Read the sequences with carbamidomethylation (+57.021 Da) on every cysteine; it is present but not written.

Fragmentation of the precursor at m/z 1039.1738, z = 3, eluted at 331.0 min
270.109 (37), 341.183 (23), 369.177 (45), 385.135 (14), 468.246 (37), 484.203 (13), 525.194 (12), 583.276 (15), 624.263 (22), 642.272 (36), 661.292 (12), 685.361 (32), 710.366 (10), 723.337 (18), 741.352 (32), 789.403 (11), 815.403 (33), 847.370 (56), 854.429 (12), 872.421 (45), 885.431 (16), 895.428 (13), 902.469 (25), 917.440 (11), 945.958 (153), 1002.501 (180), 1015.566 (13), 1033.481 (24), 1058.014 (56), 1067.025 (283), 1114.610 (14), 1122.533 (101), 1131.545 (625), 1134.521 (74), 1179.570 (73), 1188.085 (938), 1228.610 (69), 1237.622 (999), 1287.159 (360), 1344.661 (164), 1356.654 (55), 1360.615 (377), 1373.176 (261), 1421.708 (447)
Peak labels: 661.292 [y(5)+] | 847.370 [y(6)+] | 1033.481 [y(8)+] | 1134.521 [y(9)+] | 1360.615 [y(11)+] | 815.403 [y(13)++] | 872.421 [y(14)++] | 945.958 [y(15)++] | 1002.501 [y(16)++] | 1067.025 [y(17)++] | 1131.545 [y(18)++] | 1188.085 [y(19)++] | 1237.622 [y(20)++] | 1287.159 [y(21)++] | 1344.661 [y(22)++] | 1373.176 [y(23)++] | 1421.708 [y(24)++] | 642.272 [b(7)+] | 741.352 [b(8)+] | 854.429 [b(9)+] | 1058.014 [y(17)-H2O++] | 1122.533 [y(18)-H2O++] | 1179.570 [y(19)-NH3++] | 1228.610 [y(20)-H2O++] | 525.194 [b(6)-H2O+] | 624.263 [b(7)-H2O+] | 723.337 [b(8)-H2O+] | 270.109 [int DPG] | 369.177 [int PGDV] | 385.135 [int DPGD] | 468.246 [int PGDVV]
First choice: GTDPGDVVIEELFNRIPETSVWNENER
Match probability: 99%
Mods: none | Chemical formula: C135H207N37O48 | Calculated monoisotopic mass: 3114.4894 Da | Stretches of unproven order: G1-D3, R15-I16, P17-E18, S20-V21, N23-R27

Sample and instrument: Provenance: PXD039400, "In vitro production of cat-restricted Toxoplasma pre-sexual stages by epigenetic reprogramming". Species in the dataset: Homo sapiens and Toxoplasma gondii RH. The sample: strain: RH AP2XII-1 mAID / AP2XI-2 mAID; material: infected human foreskin fibroblast cells; genotype: AP2XII-1 and AP2XI-2 conditional double knockdown (auxin-inducible degron); treatment: indole-3-acetic acid (AP2 depletion); time: 48 h; medium: DMEM with 10% fetal bovine serum. The proteins had been digested by trypsin. The mass spectrometer was Q Exactive HF.